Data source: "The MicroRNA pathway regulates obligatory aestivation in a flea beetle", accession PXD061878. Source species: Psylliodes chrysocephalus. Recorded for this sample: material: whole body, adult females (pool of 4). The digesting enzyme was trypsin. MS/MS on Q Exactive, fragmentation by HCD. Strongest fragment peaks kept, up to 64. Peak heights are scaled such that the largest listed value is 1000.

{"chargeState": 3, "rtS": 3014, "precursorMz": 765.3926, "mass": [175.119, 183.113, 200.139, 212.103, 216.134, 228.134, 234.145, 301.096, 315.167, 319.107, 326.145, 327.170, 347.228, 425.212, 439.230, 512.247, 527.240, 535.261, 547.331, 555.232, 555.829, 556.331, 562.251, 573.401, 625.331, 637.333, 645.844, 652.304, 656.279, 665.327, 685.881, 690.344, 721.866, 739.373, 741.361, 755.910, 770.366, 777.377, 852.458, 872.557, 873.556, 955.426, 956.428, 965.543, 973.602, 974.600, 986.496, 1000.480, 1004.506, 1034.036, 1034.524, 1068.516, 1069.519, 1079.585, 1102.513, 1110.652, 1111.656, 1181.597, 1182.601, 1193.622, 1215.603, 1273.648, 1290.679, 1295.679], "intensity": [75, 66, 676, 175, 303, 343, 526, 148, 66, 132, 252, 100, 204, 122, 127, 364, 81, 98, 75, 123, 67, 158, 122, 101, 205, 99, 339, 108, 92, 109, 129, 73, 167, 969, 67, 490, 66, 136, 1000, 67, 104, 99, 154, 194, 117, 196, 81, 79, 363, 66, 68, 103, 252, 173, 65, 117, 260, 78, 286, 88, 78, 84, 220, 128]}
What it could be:
  NISKPFSTEPNNLINLSSYR, 0.90
Modified residues: none
Chemical formula: C101H160N28O33
Calculated mass: 2293.1703 Da
Share of listed intensity explained: 57%
Bond coverage: 12 of 19
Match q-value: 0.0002
Protein: Large ribosomal subunit protein eL28 (PSYICH_LOCUS15557, A0A9P0D847)
Location: 135-154
Taxon: Psylliodes chrysocephalus
Measured neutral mass: 2293.156 Da
Interpreted peaks: y1 175.119 | y3 425.212 | y4 512.247 | y5 625.331 | y6 739.373 | y7 852.458 | y8 965.543 | y9 1079.585 | y10 1193.622 | y11 1290.679 | y11(2+) 645.844 | y18(2+) 1034.036 | b2 228.134 | b3 315.167 | b9 1004.506 | b11 1215.603 | b12(2+) 665.327 | b13(2+) 721.866 | y11-17 1273.648 | y11-17(2+) 637.333 | b9-18 986.496 | a2 200.139 | internal-PN 212.103 | internal-SK 216.134 | internal-PNN 326.145 | internal-PNNL 439.230 | internal-PFSTE 562.251
Another precursor seems to contribute: ASC(cam)VHTLADLLISK, charge 2, m/z 764.42; its peaks: y2 234.145 | b3 319.107 | y3 347.228 | b5 555.232 | y5 573.401 | b6 656.279 | b9 955.426 | b10 1068.516 | y10 1110.652 | b11 1181.597